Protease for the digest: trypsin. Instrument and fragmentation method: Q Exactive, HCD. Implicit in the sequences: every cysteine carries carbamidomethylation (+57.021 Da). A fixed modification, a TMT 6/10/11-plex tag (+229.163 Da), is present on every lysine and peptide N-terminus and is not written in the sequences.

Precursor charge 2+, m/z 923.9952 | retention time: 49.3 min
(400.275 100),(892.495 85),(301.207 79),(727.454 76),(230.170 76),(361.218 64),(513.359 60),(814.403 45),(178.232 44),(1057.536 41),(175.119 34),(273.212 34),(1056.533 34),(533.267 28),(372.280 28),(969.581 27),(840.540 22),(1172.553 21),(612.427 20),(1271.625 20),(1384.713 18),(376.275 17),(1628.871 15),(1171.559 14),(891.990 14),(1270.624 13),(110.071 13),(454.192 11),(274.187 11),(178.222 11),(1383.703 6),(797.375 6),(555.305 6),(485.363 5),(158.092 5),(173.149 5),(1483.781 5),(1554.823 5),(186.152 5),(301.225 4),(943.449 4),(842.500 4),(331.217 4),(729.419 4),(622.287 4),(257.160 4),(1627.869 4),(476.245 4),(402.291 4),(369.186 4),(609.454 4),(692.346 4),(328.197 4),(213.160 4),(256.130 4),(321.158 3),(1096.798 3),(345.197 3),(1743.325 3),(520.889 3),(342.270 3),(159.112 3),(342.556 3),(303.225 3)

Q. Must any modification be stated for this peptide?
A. Yes, record oxidation on M11.

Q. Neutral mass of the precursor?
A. That works out to 1845.976 Da: (m/z − 1.00728) × 2.

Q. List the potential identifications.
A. AVLVDLEPGTM[Oxidation]DSVR, probability 0.99

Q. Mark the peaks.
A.
400.275	b2
301.207	b1
727.454	b5
230.170	whole tag
361.218	y3
513.359	b3
814.403	y8-64
1057.536	y10-64 isotope
175.119	y1
273.212	a1
1056.533	y10-64
372.280	a2
969.581	b7
840.540	b6
612.427	b4
1271.625	y12-64 isotope
1171.559	y11-64
891.990	p-64(2+)
1270.624	y12-64
274.187	y2
1383.703	y13-64
485.363	a3
158.092	y1-17
943.449	y9-64
257.160	y2-17
476.245	y4
213.160	int VL
256.130	int PGT

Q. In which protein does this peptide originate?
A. Tubulin beta-4B chain (Tubb4b, Q6P9T8), residues 63 to 77 (shared; other genes: 2).